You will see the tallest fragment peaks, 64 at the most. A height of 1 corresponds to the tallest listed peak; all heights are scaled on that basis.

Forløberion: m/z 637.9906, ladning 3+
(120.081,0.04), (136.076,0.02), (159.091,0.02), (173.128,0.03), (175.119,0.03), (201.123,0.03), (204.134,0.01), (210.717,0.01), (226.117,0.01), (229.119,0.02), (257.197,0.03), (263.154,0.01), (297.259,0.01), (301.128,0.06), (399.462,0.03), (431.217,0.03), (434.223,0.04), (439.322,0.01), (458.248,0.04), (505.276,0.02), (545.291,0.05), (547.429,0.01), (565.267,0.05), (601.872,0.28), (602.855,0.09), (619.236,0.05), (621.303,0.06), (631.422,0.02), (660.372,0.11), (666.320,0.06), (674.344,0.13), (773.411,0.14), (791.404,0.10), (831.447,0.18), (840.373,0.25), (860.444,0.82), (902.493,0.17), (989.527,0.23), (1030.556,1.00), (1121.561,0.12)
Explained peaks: [(204.13, "y2 +GK"), (434.22, "y4 +TE"), (565.27, "y5 +M"), (666.32, "y6 +T"), (840.37, "y8 +SS"), (1121.56, "y11 +PAL"), (660.37, "b6"), (791.40, "b7 +M"), (674.34, "b13 2+"), (773.41, "b7-H2O"), (120.08, "imm. F")]
Candidate: AVKDVFMPALSSTMTEGK
Confidence in the match: 90%
Modified residues: none
Theoretical neutral mass: 1910.9482 Da
Precursor mass error: +0.9 ppm
Bond coverage: 7 of 17
Organism: Chlamydomonas reinhardtii
Precursor neutral mass: 1910.950 Da
Cleavage: one end was not made by the enzyme
Order not shown by the fragments: A1-F6, P8-L10, T15-E16, G17-K18

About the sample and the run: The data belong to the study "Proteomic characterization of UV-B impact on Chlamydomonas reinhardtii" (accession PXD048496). The sample was taken from Chlamydomonas reinhardtii. Recorded for this sample: material: cells, membrane-enriched pellet; treatment: UV-B; time: 16 h; medium: High Salt Medium. Protease for the digest: trypsin. Instrument used: Q Exactive HF.